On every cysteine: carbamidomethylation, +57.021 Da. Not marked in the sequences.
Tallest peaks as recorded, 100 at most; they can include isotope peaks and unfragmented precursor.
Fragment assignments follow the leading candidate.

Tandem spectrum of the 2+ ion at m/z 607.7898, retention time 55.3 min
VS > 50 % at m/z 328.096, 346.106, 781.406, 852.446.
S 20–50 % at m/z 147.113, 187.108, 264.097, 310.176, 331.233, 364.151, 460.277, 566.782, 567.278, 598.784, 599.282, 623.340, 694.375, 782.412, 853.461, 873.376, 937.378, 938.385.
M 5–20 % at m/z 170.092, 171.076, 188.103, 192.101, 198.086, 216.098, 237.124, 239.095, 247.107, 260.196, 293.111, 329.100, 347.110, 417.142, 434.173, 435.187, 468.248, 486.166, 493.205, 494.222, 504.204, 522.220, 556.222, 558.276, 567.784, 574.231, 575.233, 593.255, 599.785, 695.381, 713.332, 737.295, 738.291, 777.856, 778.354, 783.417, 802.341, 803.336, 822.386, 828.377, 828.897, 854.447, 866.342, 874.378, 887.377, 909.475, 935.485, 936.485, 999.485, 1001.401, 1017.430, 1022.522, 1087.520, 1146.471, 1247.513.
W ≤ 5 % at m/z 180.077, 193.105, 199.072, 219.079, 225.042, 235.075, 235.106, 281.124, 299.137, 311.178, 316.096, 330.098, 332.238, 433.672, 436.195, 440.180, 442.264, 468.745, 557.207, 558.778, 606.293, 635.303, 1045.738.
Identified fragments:
mz,ion
147.113,y1+
260.196,y2+
331.233,y3+
460.277,y4+
623.340,y5+
694.375,y6+
781.406,y7+
852.446,y8+
999.485,y9+
216.098,b2+
434.173,b4+
442.264,y4-H2O+
935.485,y9-CH4SO+
198.086,b2-H2O+
199.072,b2-NH3+
299.137,b3-CH4SO+
346.106,b3-NH3+
417.142,b4-NH3+
574.231,b6-H2O+
737.295,b7-H2O+
866.342,b8-H2O+
937.378,b9-H2O+
188.103,a2+
598.784,p-H2O++
219.079,int(M[Oxidation]A)
235.075,int(SM[Oxidation])
235.106,int(AY)
293.111,int(YE)
364.151,int(AYE)
435.187,int(AYEA)
332.238,y3+ iso1
347.110,b3-NH3+ iso1
575.233,b6-H2O+ iso1
599.282,p-H2O++ iso1
599.785,p-H2O++ iso2
695.381,y6+ iso1
782.412,y7+ iso1
783.417,y7+ iso2
936.485,y9-CH4SO+ iso1
938.385,b9-H2O+ iso1
Best candidate: QSM[Oxidation]ASAYEAIK
Chance of being right: 0.99
Also possible: none
Calculated mass: 1213.5649 Da; Share of listed intensity explained: 52%; Bonds covered: 9 of 10; Taxon: Bdellovibrio bacteriovorus; Precursor neutral mass: 1213.565 Da; Order not shown by the fragments: Q1-S2

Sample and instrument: The sample: organism: Bdellovibrio bacteriovorus; material: cells; extract: whole cell extract; method: Q Exactive, HCD, 120 min gradient. The digestion used trypsin. Fragmentation: HCD.